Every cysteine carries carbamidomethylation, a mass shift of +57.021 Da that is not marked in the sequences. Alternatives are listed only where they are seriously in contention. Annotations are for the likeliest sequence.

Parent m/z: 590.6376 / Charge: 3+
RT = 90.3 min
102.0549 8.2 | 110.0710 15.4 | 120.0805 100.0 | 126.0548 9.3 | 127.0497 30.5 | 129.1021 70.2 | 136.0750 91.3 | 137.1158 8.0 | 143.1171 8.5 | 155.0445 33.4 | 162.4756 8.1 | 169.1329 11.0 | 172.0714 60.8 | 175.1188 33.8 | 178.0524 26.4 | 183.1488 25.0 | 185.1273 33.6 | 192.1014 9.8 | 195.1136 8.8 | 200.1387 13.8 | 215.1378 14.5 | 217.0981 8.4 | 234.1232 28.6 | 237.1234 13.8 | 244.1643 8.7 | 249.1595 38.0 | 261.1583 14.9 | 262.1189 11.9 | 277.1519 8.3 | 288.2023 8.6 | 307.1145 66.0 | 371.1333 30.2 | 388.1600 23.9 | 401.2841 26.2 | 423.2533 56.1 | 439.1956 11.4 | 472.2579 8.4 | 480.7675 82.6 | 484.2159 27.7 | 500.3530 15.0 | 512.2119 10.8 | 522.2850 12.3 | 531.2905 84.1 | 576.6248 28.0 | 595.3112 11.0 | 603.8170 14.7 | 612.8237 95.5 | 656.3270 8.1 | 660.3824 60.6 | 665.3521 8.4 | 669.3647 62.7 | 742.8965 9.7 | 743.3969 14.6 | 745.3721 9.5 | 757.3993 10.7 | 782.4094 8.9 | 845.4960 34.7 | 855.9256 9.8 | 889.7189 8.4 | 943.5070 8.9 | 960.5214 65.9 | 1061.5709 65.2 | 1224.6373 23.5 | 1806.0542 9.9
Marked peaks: 175.1188: y1 +R, 288.2023: y2 +L, 401.2841: y3 +I, 500.3530: y4 +V, 660.3824: y5 +C, 845.4960: y7 +GK, 423.2533: y7^2, 960.5214: y8 +N(+0.98), 480.7675: y8^2, 1061.5709: y9 +T, 531.2905: y9^2, 1224.6373: y10 +Y, 612.8237: y10^2, 669.3647: y11^2 +L, 742.8965: y12^2 +F, 172.0714: b2 +GN, 943.5070: y8-NH3, 472.2579: y8-NH3^2, 522.2850: y9-H2O^2, 603.8170: y10-H2O^2, 155.0445: b2-NH3, 234.1232: internal-NF-CO, 249.1595: internal-LY-CO, 261.1583: internal-FL, 262.1189: internal-NF, 277.1519: internal-LY, 120.0805: immonium F, 136.0750: immonium Y, 743.3969: y12^2 M+1
Candidate: GNNFLYTN(+0.98)GKCVILR
Match confidence: confident, 99%
Calculated monoisotopic mass: 1768.8930 Da; Share of listed intensity explained: 66%; Neutral mass: 1768.891 Da

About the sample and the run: The sample was prepared from Homo sapiens. Conditions of this sample: material: UPS1 protein standard spike-in; dose: 600 fmol UPS1; method: Q Exactive shotgun LC-MS/MS. Enzyme: trypsin. Fragmented using HCD.